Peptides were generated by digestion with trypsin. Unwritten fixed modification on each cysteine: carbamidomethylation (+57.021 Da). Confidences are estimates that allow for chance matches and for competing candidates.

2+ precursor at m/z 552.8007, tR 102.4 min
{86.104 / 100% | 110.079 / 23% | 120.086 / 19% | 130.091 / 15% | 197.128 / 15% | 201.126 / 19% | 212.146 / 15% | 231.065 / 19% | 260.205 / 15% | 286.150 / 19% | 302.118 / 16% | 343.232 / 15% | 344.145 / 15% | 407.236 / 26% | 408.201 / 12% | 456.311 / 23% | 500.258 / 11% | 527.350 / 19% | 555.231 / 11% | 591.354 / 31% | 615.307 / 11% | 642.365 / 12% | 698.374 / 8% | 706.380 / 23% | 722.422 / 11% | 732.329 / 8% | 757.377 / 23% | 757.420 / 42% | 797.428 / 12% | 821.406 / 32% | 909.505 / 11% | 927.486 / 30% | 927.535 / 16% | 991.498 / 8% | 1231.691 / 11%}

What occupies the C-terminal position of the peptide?
Lysine, K.

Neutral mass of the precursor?
Mass (neutral) 1103.587 Da, computed as (m/z − 1.00728) × 2.

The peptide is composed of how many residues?
Peptide length = 10 residues.

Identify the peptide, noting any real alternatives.
LGLDDALM(ox)LK
Estimated probability: 0.99

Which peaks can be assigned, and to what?
y3-CH4SO = 343.23, int(LDD) = 344.15, y3 = 407.24, y4-CH4SO = 456.31, y5-CH4SO = 527.35, y5 = 591.35, b7 = 698.37, y6 = 706.38, y7-CH4SO = 757.42, y7 = 821.41, y9 = 991.50

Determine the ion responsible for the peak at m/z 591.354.
m/z 591.354 is y5: the last 5 residues (ALMLK), charge 1+.

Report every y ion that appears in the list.
y3, y5, y6, y7 and y9.

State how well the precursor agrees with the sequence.
With a calculated m/z of 552.8021, the error comes to -2.5 ppm.

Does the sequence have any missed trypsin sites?
Zero.